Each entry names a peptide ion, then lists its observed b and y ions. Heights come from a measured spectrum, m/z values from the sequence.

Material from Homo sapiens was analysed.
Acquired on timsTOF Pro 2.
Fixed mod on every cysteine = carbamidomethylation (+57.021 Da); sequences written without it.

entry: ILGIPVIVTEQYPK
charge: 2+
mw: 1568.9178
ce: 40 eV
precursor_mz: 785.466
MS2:
227.175, 891 b2;
284.197, 978 b3;
397.281, 588 b4;
407.229, 562 y3;
494.334, 644 b5;
535.287, 355 y4;
706.486, 177 b7;
765.378, 510 y6;
864.446, 523 y7;
977.530, 246 y8;
1076.599, 415 y9;
1173.651, 999 y10;
1286.735, 272 y11;
1343.757, 39 y12

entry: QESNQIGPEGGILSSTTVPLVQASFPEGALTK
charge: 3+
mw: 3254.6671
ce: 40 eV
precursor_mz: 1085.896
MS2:
624.335, 818 y12 2+;
700.326, 542 b6;
715.398, 330 y7;
729.404, 479 y14 2+;
862.467, 411 y8;
923.501, 560 y18 2+;
949.499, 520 y9;
967.017, 999 y19 2+;
1020.536, 552 y10;
1080.102, 271 y21 2+;
1148.595, 316 y11;
1399.253, 407 y28 2+;
1457.800, 425 y14;
1497.718, 316 b15;
1556.868, 534 y15;
1598.766, 118 b16

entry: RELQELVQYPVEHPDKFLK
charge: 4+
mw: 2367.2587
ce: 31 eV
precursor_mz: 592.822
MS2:
399.235, 258 b3;
407.265, 244 y3;
434.748, 43 b7 2+;
442.753, 265 y7 2+;
527.294, 683 b4;
535.360, 242 y4;
556.809, 152 y9 2+;
605.335, 853 y10 2+;
650.387, 275 y5;
656.336, 999 b5;
686.867, 181 y11 2+;
742.891, 295 b12 2+;
747.440, 320 y6;
750.896, 205 y12 2+;
769.420, 818 b6;
800.430, 254 y13 2+;
856.972, 139 y14 2+;
868.489, 579 b7;
884.499, 142 y7;
985.523, 74 y16 2+;
996.547, 552 b8;
1013.541, 158 y8;
1112.610, 125 y9;
1209.663, 142 y10;
1372.726, 197 y11

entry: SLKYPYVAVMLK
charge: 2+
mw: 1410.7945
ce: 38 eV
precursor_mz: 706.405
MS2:
561.343, 846 y5;
851.466, 612 b7;
920.527, 520 y8;
922.503, 775 b8;
1083.591, 999 y9

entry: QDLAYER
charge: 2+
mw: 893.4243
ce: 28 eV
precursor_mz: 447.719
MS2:
304.162, 386 y2;
467.225, 353 y3;
538.262, 999 y4;
651.346, 494 y5;
766.373, 376 y6

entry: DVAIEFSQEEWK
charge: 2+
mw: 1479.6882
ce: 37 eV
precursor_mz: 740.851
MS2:
286.140, 644 b3;
591.277, 999 y4;
675.335, 919 b6;
806.368, 604 y6;
953.436, 926 y7;
1082.479, 354 y8;
1195.563, 725 y9;
1266.600, 798 y10

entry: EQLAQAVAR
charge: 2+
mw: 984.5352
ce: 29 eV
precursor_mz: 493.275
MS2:
258.108, 712 b2;
345.224, 183 y3;
416.262, 218 y4;
544.320, 816 y5;
615.357, 999 y6;
728.441, 579 y7